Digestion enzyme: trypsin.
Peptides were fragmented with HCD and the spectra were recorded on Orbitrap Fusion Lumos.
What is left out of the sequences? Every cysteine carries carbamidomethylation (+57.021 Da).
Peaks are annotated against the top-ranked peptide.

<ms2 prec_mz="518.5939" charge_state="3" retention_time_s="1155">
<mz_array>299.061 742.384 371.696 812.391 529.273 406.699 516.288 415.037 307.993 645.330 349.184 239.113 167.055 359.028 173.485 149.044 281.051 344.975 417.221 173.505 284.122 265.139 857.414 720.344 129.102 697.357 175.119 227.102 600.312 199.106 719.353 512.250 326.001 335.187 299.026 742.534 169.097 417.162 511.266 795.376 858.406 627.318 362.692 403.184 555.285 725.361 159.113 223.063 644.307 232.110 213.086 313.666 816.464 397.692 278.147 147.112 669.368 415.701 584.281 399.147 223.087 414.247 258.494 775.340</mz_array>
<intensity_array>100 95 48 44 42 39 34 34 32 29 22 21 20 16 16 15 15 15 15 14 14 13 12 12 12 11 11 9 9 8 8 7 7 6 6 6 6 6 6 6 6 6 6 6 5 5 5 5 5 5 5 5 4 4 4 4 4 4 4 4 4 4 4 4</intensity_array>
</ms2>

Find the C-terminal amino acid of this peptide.
R, that is, arginine.

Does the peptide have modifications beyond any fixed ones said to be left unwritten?
No, none.

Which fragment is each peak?
742.38  y6
371.70  y6(2+)
812.39  b7
529.27  b4
406.70  b7(2+)
516.29  y4
645.33  y5
349.18  b6(2+)
417.22  y3
284.12  internal DPA
265.14  b4(2+)
857.41  y7
697.36  b6
175.12  y1
227.10  internal PE
199.11  internal PE-CO
512.25  b4-NH3
169.10  internal PA
511.27  b4-H2O
627.32  y5-H2O
362.69  y6-H2O(2+)
725.36  y6-NH3
213.09  internal DP
313.67  b5(2+)
397.69  b7-H2O(2+)
669.37  a6
414.25  b3

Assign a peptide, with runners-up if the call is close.
RKEDPADPEVNQR (99%)